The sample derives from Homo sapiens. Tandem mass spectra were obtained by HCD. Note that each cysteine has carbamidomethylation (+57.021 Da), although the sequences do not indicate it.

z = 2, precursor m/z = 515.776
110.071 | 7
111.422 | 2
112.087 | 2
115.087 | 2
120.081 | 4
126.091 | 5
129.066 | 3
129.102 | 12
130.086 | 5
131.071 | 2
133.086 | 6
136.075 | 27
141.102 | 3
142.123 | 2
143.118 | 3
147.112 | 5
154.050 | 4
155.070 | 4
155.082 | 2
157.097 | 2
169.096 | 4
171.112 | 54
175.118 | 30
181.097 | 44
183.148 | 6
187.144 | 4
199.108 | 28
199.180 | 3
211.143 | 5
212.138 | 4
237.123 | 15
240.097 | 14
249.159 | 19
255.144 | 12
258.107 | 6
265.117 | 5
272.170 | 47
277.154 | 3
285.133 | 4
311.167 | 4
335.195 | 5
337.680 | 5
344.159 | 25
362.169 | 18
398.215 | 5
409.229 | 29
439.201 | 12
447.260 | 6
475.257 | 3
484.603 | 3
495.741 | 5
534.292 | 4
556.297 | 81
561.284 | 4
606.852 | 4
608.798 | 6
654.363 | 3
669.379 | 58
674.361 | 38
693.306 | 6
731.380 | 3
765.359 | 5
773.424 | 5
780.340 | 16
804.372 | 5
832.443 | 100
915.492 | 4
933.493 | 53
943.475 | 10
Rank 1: PTYIFHPR
Probability: 99%
Matched intensity: 74%
Bond coverage: 7 of 7
Protein: Ubiquitin conjugation factor E4 B (UBE4B, O95155)
Protein positions: 708-715
Organism: Homo sapiens
Peak identities: 832.443 y6, 556.297 y4, 669.379 y5, 171.112 a2, 933.493 y7, 272.170 y2, 181.097 b2-18, 175.118 y1, 409.229 y3, 199.108 b2, 136.075 immonium Y, 344.159 b3-18, 249.159 int YI-28, 362.169 b3, 237.123 int TY-28, 255.144 y2-17, 110.071 immonium H, 447.260 a4, 335.195 y5^2, 265.117 int TY, 398.215 int IFH, 285.133 int FH, 120.081 immonium F, 561.284 int YIFH, 915.492 y7-18, 475.257 b4, 277.154 int YI, 112.087 immonium R-17